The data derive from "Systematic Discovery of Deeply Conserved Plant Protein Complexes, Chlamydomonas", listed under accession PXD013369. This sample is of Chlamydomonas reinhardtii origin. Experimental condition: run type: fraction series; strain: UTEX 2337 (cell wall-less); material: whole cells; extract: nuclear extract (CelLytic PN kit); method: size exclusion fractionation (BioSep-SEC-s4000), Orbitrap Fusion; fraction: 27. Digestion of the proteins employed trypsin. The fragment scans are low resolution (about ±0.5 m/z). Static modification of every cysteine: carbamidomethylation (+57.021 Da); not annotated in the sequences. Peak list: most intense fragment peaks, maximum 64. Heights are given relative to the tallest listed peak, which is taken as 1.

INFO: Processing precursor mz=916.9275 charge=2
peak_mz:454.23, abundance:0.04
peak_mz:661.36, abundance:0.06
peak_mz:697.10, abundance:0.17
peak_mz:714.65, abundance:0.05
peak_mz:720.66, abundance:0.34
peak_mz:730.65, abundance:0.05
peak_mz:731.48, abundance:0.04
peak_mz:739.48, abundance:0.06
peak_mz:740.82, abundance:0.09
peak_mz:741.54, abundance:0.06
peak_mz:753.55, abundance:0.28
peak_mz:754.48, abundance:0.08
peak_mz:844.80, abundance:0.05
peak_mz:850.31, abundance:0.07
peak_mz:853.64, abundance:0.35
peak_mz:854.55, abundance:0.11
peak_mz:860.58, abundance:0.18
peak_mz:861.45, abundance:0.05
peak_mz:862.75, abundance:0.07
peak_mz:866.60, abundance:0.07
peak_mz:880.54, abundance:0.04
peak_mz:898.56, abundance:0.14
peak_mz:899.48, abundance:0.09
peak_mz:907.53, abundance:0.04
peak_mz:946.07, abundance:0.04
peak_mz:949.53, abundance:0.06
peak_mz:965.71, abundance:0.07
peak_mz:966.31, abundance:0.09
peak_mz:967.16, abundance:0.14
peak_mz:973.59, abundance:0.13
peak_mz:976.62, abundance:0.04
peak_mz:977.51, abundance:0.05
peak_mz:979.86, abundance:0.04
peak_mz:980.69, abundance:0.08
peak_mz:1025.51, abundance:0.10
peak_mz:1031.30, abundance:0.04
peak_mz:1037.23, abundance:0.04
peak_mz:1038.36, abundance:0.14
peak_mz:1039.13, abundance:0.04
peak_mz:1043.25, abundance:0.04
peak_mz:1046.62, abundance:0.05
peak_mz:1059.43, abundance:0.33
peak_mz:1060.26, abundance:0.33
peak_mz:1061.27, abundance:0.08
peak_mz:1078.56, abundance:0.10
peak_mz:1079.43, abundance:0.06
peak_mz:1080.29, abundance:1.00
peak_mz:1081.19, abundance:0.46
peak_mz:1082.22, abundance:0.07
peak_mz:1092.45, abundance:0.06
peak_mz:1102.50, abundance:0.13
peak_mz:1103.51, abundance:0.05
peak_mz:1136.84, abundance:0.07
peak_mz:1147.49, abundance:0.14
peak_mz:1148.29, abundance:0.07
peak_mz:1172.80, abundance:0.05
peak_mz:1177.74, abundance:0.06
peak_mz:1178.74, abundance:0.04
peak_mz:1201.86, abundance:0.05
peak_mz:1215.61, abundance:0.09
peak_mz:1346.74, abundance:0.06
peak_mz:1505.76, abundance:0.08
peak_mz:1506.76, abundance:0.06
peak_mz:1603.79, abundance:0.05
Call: TKEQMLELYNEFCK 90%
Calculated monoisotopic mass: 1831.8485 Da; Error: -4.4 ppm; Intensity explained: 14%; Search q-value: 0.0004
Peak identities:
ion	m/z
b7 or y6	860.58
y5	697.10
y8	1102.50
y7 or b8	973.59
y9	1215.61
b9	1136.84
y13^2	866.60
y10	1346.74
y12	1603.79
y8 iso1	1103.51
y3	454.23